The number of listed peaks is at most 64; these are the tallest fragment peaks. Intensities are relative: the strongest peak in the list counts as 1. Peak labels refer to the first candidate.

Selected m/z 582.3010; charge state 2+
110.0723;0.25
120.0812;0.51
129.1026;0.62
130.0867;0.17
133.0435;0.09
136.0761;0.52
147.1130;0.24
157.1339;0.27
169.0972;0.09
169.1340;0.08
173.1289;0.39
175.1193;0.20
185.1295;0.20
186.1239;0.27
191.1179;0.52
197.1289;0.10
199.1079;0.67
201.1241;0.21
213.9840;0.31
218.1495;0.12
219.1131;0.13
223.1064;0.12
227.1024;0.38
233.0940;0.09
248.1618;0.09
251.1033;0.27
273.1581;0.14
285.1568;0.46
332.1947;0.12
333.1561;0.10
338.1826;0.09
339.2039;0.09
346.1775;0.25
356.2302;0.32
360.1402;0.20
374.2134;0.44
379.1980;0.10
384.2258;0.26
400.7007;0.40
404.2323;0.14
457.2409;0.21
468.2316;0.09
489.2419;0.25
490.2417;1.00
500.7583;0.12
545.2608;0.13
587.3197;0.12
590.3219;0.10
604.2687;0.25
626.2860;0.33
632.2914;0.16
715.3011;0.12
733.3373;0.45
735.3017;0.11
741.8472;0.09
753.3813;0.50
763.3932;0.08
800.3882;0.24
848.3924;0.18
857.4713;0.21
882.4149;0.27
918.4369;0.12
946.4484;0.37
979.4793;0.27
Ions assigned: y1 (147.1130); y2 (248.1618); y6 (590.3219); y7 (753.3813); y8 (882.4149); y9 (979.4793); y9^2 (490.2417); b2 (185.1295); y1-H2O (129.1026); y1-NH3 (130.0867); a2 (157.1339); Y immonium (136.0761)
What it could be:
1) LAPEYEAAATK - 99%
Chemical formula: C52H82N12O18
Explained intensity: 27%
Cleavages seen: 6 of 10
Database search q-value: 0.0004
Precursor neutral mass: 1162.587 Da
Order not shown by the fragments: L1-A2, E6-A9

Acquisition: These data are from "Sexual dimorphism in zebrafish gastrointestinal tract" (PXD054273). Sample organism: Danio rerio. Recorded for this sample: material: gastrointestinal tract. Protease: trypsin. Run on Q Exactive HF, fragmented with HCD.